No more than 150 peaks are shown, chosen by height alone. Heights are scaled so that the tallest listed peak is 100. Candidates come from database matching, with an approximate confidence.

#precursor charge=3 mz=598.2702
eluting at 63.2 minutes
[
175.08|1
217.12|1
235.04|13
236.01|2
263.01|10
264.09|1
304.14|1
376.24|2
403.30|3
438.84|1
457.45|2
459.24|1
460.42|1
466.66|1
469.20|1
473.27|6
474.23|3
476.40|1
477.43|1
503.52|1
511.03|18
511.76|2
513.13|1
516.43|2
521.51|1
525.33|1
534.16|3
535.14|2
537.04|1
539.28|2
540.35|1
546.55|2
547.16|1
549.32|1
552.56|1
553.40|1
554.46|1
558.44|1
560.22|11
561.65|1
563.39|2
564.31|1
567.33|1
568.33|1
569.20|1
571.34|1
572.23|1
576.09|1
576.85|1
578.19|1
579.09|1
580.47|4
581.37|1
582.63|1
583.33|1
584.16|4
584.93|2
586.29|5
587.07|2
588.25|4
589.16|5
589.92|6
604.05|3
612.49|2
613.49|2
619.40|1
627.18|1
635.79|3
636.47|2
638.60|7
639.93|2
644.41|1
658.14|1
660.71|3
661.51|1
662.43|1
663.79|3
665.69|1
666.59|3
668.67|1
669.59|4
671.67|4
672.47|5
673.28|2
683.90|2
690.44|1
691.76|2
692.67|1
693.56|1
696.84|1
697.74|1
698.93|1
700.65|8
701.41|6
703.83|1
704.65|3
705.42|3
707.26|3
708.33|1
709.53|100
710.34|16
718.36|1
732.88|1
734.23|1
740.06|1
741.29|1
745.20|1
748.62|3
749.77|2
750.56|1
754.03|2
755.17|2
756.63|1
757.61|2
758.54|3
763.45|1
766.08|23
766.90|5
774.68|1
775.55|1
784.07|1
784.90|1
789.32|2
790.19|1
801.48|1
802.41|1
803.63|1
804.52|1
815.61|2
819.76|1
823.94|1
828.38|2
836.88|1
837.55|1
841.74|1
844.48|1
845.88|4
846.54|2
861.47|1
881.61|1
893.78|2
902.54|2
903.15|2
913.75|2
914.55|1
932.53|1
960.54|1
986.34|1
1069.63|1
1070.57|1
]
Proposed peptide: DFLPNHHMQYTMMK [0.99]
Mods: none
Precursor mass error: -0.4 ppm
Bonds covered: 6 of 13
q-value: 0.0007
Observed mass: 1791.789 Da
Residues whose order the peaks leave open: H6-M12, M13-K14
Peak labels:
  235.04 a2
  263.01 b2
  376.24 b3
  473.27 b4
  474.23 b4 iso1
  511.03 y12+++
  560.22 y13+++
  604.05 y9++
  660.71 y10++
  707.26 b6-NH3
  708.33 b6-NH3 iso1
  709.53 y11++
  758.54 b12++
  766.08 y12++

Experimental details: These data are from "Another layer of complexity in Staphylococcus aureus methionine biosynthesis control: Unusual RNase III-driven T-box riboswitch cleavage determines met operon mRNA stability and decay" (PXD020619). The sample was prepared from Staphylococcus aureus subsp. aureus str. Newman. Experimental condition: strain: Newman; material: cells; medium: chemically defined medium without methionine; treatment: methionine addition after methionine deprivation; dose: 10 mM methionine; time: 240 min after methionine addition; method: Orbitrap Elite, label-free. Digestion enzyme: trypsin. The spectra were recorded with CID fragmentation. Fragments were measured at unit resolution, so match them within 0.5 m/z.